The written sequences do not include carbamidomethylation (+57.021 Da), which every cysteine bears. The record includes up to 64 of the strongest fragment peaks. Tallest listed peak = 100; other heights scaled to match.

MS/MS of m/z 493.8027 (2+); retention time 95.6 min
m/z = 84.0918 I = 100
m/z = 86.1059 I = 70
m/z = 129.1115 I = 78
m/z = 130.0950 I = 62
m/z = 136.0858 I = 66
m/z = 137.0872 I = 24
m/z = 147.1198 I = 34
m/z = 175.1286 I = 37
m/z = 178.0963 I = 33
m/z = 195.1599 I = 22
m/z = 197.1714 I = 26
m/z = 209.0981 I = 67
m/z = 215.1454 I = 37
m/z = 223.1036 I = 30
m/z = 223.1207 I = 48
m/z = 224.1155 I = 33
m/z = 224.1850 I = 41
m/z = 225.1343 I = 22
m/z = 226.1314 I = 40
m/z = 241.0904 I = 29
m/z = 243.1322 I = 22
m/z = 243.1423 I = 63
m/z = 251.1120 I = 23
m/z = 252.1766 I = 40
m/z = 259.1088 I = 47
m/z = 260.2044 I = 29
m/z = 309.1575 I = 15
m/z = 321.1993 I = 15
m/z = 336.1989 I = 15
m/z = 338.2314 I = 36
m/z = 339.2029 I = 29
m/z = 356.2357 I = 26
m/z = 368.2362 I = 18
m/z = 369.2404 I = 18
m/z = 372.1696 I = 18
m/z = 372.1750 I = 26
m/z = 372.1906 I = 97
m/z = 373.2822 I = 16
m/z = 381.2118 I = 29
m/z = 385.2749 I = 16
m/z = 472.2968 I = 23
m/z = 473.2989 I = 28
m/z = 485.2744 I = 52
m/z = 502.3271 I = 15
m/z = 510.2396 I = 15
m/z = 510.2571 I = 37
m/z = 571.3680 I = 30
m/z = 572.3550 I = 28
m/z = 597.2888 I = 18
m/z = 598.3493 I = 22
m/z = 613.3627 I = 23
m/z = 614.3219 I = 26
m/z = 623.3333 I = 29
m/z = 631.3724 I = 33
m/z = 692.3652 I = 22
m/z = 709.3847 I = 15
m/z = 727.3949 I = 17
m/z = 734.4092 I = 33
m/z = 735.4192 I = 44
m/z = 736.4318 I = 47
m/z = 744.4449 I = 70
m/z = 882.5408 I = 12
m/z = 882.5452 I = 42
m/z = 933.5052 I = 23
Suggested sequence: NKLEEILK
Probability correct: 0.98
Other possibilities: -
PTMs: none
Formula: C44H79N11O14
Calculated mass: 985.5808 Da
Mass error: +10.2 ppm
Matched intensity: 19%
Bonds covered: 5 of 7
Measured neutral mass: 985.591 Da
Order not fixed by the main ion series: N1-K2, L7-K8
What each peak is: 373.2822 -> y3; 502.3271 -> y4; 631.3724 -> y5; 744.4449 -> y6; 243.1423 -> b2; 356.2357 -> b3; 485.2744 -> b4; 614.3219 -> b5; 727.3949 -> b6; 613.3627 -> y5-H2O; 225.1343 -> b2-H2O; 339.2029 -> b3-NH3; 597.2888 -> b5-NH3; 709.3847 -> b6-H2O

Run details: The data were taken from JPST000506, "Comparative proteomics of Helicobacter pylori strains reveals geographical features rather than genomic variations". Experimental condition: organism: Helicobacter pylori. Cleavage enzyme: trypsin.